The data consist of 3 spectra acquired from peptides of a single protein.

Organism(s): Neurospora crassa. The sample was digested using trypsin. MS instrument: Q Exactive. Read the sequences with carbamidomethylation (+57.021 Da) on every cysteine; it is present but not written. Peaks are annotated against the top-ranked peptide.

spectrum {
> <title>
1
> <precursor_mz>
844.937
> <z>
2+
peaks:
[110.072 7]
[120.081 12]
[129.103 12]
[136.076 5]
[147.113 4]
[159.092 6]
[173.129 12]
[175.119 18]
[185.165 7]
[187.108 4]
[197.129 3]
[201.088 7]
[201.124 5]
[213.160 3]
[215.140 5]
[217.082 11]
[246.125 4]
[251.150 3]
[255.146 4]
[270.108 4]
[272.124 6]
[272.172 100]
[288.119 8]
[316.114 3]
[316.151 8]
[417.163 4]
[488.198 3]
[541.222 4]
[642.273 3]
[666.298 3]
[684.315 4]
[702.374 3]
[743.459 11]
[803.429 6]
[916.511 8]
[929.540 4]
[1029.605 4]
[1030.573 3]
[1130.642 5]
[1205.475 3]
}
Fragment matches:
y1+ +R: 175.119
y2+ +P: 272.172
y6+: 702.374
y7+ +T: 803.429
y8+ +I: 916.511
y10+ +TL: 1130.642
b2+ +TD: 217.082
b3+ +A: 288.119
b4+ +E: 417.163
b5+ +A: 488.198
y2-NH3+: 255.146
b3-H2O+: 270.108
b6-H2O+: 541.222
b7-H2O+: 642.273
int TL-H2O: 197.129
int AE: 201.088
int TL: 215.140
int AEA: 272.124
int DAE: 316.114
Hits:
1) TDAEAATLITTTIDPR	0.99

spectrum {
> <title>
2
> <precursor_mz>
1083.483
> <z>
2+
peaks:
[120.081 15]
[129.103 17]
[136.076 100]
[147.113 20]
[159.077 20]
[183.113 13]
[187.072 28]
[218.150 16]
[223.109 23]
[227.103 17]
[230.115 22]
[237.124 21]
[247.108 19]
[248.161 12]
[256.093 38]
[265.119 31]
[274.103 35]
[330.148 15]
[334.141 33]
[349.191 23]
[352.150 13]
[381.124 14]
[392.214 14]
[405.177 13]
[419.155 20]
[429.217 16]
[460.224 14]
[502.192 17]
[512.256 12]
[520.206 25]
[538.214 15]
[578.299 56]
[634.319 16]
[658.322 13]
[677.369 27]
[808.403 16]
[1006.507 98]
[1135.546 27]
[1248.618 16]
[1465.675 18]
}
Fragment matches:
y1+ +K: 147.113
y2+ +A: 218.150
y3+ +M: 349.191
y5+ +TQ: 578.299
y6+ +V: 677.369
y7+ +M: 808.403
y9+ +PT: 1006.507
y10+ +E: 1135.546
y11+ +L: 1248.618
y13+ +GC: 1465.675
b2+ +DA: 187.072
b3+ +S: 274.103
b5+ +YT: 538.214
y1-H2O+: 129.103
y4-NH3+: 460.224
b3-H2O+: 256.093
b4-H2O+: 419.155
b5-H2O+: 520.206
a2+: 159.077
int EP: 227.103
int TQ: 230.115
int YT-CO: 237.124
int YT-H2O: 247.108
int YT: 265.119
int PTM: 330.148
int SYT-H2O: 334.141
int SYT: 352.150
int YGC: 381.124
int PTMV: 429.217
int PTMVTQ: 658.322
Imm-Y: 136.076
Hits:
1) DASYTYGCLEPTMVTQMAK	0.99

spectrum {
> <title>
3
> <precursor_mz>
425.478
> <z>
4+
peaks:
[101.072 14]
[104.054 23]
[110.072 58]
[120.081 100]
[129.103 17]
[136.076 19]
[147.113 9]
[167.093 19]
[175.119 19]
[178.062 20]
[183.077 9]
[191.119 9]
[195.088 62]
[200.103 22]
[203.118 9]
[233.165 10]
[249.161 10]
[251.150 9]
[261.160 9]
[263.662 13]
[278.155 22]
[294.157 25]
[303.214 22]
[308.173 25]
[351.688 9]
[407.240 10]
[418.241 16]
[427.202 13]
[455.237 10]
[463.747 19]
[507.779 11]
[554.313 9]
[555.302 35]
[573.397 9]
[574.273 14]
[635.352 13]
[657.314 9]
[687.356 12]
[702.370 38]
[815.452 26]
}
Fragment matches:
y1+ +K: 147.113
y2+ +R: 303.214
y3+ +D: 418.241
y4+ +H: 555.302
y4++: 278.155
y5+ +F: 702.370
y5++: 351.688
y6+ +L: 815.452
y8++ +AQ: 507.779
b3+ +VGH: 294.157
b4+ +L: 407.240
b5+ +F: 554.313
y7-NH3++: 463.747
a2+: 129.103
int GH-CO: 167.093
int GH: 195.088
int AQ: 200.103
int LF-CO: 233.165
int HL: 251.150
int LF: 261.160
int GHL: 308.173
Imm-Q: 101.072
Imm-M: 104.054
Imm-H: 110.072
Imm-F: 120.081
Hits:
1) VGHLFMAQLFHDRK	0.99

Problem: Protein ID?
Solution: Isocitrate lyase (acu-3, P28299).

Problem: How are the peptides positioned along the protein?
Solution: DASYTYGCLEPTMVTQMAK (80-98), VGHLFMAQLFHDRK (136-149), TDAEAATLITTTIDPR (253-268).

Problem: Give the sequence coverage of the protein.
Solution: They cover 49 of 548 residues (9%).